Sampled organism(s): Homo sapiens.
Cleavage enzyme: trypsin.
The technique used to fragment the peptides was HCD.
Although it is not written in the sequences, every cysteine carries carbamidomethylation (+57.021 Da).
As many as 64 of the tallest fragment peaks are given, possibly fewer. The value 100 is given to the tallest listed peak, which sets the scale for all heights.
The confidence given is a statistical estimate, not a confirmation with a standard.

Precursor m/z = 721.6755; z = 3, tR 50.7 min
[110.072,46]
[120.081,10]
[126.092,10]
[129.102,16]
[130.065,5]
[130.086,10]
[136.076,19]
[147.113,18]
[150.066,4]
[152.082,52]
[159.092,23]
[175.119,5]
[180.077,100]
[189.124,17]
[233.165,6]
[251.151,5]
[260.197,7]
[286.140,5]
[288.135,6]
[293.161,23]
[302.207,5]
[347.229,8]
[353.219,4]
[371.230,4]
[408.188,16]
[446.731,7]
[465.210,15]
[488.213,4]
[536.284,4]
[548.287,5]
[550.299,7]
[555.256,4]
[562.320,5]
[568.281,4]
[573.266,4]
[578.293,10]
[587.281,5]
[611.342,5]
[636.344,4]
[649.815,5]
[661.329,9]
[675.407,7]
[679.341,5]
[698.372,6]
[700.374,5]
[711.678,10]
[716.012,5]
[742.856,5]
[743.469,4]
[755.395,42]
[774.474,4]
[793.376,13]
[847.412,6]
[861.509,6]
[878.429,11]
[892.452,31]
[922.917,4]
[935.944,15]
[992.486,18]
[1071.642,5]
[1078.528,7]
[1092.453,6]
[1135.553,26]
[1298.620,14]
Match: (ac)-HLDGITWYGWHGSTYSLK
Probability correct: 90%
Chemical formula: C102H139N25O28 | Explained intensity: 79% | Protein's organism: Homo sapiens | Precursor neutral mass: 2162.005 Da | Order taken from the database: T14-Y15
Labelled peaks:
[110.072,46] [imm. H]
[120.081,10] [unassigned]
[126.092,10] [unassigned]
[129.102,16] [y1-H2O]
[130.065,5] [unassigned]
[130.086,10] [y1-NH3]
[136.076,19] [imm. Y]
[147.113,18] [y1]
[150.066,4] [unassigned]
[152.082,52] [a1]
[159.092,23] [imm. W]
[175.119,5] [unassigned]
[180.077,100] [b1]
[189.124,17] [unassigned]
[233.165,6] [unassigned]
[251.151,5] [unassigned]
[260.197,7] [y2]
[286.140,5] [internal LDG]
[288.135,6] [internal TW]
[293.161,23] [b2]
[302.207,5] [unassigned]
[347.229,8] [y3]
[353.219,4] [unassigned]
[371.230,4] [unassigned]
[408.188,16] [b3]
[446.731,7] [y8++]
[465.210,15] [b4]
[488.213,4] [unassigned]
[536.284,4] [unassigned]
[548.287,5] [unassigned]
[550.299,7] [a5]
[555.256,4] [unassigned]
[562.320,5] [unassigned]
[568.281,4] [y10++]
[573.266,4] [unassigned]
[578.293,10] [b5]
[587.281,5] [unassigned]
[611.342,5] [y5]
[636.344,4] [unassigned]
[649.815,5] [y11++]
[661.329,9] [b6-H2O]
[675.407,7] [unassigned]
[679.341,5] [b6]
[698.372,6] [y6]
[700.374,5] [unassigned]
[711.678,10] [unassigned]
[716.012,5] [precursor-NH3+++]
[742.856,5] [y12++]
[743.469,4] [unassigned]
[755.395,42] [y7]
[774.474,4] [unassigned]
[793.376,13] [y13++]
[847.412,6] [b7-H2O]
[861.509,6] [unassigned]
[878.429,11] [y15++]
[892.452,31] [y8]
[922.917,4] [unassigned]
[935.944,15] [y16++]
[992.486,18] [y17++]
[1071.642,5] [unassigned]
[1078.528,7] [y9]
[1092.453,6] [unassigned]
[1135.553,26] [y10]
[1298.620,14] [y11]